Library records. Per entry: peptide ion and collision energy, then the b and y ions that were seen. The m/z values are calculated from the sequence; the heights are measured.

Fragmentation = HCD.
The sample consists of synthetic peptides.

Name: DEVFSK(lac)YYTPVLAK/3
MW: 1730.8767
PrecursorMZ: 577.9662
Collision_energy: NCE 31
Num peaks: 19
147.11 45 y1
166.12 6 y3^2+
218.15 15 y2
245.08 100 b2
264.18 15 y5^2+
331.23 38 y3
344.15 34 b3
396.24 15 y7^2+
430.30 1 y4
471.22 7 b7^2+
491.21 5 b4
527.36 68 y5
578.25 18 b5
621.34 8 y10^2+
628.40 32 y6
778.36 6 b6
941.43 5 b7
954.53 16 y8
1154.65 3 y9

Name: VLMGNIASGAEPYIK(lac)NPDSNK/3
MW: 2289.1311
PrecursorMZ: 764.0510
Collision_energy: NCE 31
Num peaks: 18
147.11 44 y1
213.16 100 b2
261.16 13 y2
344.20 2 b3
348.19 21 y3
463.21 4 y4
515.26 17 b5
560.27 12 y5
624.32 16 y10^2+
674.31 21 y6
786.42 4 b8
843.44 14 b9
874.43 34 y7
1015.50 2 b19^2+
1043.52 17 b11
1150.57 1 y9
1247.63 16 y10
1416.72 2 b14

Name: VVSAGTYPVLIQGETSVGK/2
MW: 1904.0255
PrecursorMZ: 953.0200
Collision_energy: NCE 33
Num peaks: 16
147.11 19 y1
199.14 32 b2
204.13 23 y2
286.18 15 b3
303.20 9 y3
390.23 12 y4
491.28 18 y5
677.35 40 y7
678.35 18 b7
805.41 26 y8
918.49 35 y9
1031.57 20 y10
1130.64 9 y11
1227.69 100 y12
1228.69 77 b12
1390.76 17 y13

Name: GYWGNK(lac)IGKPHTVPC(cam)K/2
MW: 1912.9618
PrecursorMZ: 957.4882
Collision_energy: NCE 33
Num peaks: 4
147.11 44 y1
221.09 33 b2
778.35 89 b6
1510.78 100 b13